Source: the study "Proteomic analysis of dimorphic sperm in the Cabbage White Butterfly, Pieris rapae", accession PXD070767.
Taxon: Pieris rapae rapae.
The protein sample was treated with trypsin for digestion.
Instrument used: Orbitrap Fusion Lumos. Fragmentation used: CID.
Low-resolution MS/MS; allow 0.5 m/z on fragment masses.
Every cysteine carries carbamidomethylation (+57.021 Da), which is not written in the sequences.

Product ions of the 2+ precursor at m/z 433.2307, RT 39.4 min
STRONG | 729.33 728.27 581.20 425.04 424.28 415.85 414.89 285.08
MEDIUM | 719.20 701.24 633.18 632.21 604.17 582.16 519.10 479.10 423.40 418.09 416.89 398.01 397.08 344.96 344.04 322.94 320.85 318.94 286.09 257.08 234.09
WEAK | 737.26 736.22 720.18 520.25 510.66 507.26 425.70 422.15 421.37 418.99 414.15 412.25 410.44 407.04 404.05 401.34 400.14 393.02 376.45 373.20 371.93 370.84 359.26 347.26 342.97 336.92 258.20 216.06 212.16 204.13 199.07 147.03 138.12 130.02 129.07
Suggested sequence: HFYALSK
Confidence: 0.99
Measured neutral mass: 864.447 Da
Order not shown by the fragments: Y3-A4
Peak annotations:
- 129.07: y1-H2O
- 147.03: y1
- 216.06: y2-H2O
- 234.09: y2
- 257.08: a2
- 285.08: b2
- 347.26: y3
- 400.14: y4-H2O
- 424.28: prec-H2O^2
- 519.10: b4
- 520.25: b4 M+1
- 581.20: y5
- 582.16: y5 M+1
- 604.17: a5
- 632.21: b5
- 633.18: b5 M+1
- 701.24: b6-H2O
- 719.20: b6
- 720.18: b6 M+1
- 728.27: y6
- 729.33: y6 M+1